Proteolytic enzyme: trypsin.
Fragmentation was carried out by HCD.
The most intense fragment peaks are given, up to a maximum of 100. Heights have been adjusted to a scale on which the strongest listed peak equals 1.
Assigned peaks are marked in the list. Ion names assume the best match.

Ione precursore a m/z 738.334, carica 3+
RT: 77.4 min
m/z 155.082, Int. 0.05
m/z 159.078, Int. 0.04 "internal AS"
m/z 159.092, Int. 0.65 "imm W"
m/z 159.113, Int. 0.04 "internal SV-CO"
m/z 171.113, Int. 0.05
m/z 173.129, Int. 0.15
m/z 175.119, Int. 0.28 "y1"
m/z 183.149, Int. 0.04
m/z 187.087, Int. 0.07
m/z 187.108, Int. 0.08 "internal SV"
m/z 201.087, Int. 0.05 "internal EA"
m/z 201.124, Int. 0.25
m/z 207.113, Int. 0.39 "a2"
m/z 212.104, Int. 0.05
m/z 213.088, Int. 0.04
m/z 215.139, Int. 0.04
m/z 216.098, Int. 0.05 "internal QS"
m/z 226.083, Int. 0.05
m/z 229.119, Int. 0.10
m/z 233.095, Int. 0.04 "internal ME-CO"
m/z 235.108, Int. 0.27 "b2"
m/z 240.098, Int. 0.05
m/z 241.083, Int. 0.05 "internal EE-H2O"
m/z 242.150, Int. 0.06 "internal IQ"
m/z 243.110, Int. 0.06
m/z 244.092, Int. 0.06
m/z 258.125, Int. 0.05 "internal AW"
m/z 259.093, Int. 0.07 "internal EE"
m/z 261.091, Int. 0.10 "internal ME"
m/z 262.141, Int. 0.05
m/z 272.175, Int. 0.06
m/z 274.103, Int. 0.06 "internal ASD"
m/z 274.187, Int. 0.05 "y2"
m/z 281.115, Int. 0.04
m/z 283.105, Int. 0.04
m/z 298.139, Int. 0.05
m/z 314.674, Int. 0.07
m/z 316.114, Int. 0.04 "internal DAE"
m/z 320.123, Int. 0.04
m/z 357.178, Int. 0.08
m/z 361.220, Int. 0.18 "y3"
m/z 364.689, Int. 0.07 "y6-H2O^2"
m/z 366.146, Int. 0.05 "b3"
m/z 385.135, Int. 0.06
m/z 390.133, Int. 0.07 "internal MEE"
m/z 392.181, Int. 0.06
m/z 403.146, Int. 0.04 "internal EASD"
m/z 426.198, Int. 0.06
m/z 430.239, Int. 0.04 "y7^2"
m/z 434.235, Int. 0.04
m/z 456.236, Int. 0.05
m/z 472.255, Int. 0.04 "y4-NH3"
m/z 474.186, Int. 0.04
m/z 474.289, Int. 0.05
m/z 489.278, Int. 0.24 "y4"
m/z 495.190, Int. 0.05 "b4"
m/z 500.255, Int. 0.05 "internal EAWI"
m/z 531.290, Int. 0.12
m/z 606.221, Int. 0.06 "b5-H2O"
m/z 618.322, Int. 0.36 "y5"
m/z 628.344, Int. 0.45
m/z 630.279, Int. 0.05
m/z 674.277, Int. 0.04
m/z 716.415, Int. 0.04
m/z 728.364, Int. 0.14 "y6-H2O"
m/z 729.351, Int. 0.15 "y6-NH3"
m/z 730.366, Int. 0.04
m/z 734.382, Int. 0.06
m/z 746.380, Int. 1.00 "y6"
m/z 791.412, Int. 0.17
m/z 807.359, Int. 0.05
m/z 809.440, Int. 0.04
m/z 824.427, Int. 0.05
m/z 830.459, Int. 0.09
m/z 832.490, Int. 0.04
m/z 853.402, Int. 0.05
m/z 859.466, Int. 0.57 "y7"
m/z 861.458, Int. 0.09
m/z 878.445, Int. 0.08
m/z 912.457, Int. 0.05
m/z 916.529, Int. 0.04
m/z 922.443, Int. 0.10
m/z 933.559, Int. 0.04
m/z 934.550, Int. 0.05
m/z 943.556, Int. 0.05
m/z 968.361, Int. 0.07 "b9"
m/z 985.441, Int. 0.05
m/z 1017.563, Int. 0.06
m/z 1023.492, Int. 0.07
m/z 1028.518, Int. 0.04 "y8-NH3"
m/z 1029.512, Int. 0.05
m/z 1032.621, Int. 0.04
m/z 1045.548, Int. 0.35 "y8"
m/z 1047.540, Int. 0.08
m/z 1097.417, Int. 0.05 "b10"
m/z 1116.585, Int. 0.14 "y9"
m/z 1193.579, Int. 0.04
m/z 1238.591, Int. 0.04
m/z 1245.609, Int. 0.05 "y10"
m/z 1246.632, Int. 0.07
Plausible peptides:
* SFMEEASDAEAWIQEQSVR - near certain
Modifications: none | Chemical formula: C94H141N25O35S | Calculated monoisotopic mass: 2211.9743 Da | Matched intensity: 60% | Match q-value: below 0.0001
Probably co-isolated: DLYANTVLSGGTTMYPGIADR/3 at m/z 739.03, with b2 229.119, b3 392.181, y5 531.290, y6 628.344, y7 791.412, y8 922.443, y9 1023.492, y12 1238.591